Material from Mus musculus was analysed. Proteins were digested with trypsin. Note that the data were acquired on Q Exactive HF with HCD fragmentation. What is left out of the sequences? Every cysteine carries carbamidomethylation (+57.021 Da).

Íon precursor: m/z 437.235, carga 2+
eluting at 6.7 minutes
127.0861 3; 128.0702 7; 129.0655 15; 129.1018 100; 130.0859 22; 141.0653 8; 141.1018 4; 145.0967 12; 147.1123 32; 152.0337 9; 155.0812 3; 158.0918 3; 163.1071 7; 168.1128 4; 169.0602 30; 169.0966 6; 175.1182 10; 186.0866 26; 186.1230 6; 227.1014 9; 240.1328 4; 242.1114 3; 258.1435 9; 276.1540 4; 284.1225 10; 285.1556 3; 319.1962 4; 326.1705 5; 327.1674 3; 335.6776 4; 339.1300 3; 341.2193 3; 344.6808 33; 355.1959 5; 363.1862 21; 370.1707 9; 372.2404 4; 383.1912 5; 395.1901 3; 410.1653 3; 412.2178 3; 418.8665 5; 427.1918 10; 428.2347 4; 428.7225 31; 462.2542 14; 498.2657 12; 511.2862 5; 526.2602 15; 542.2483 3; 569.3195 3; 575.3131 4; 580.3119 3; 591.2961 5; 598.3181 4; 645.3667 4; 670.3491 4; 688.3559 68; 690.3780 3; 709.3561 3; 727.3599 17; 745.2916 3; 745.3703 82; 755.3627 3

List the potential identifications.
KGPEVSEK (99%)

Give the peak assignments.
y1 (147.1123); y2 (276.1540); y3 (363.1862); y4 (462.2542); y5 (591.2961); y6 (688.3559); y6 2+ (344.6808); y7 (745.3703); b2 (186.1230); b4 (412.2178); b5 (511.2862); b6 (598.3181); b7 (727.3599); y1-H2O (129.1018); y1-NH3 (130.0859); y2-H2O (258.1435); b2-H2O (168.1128); b2-NH3 (169.0966); b4-NH3 (395.1901); b6-H2O (580.3119); b7-H2O (709.3561); precursor-H2O 2+ (428.2347); precursor-NH3 2+ (428.7225); internal-GP-CO (127.0861); internal-GP (155.0812); internal-PE (227.1014); internal-GPE (284.1225); internal-PEV (326.1705); internal-GPEV (383.1912)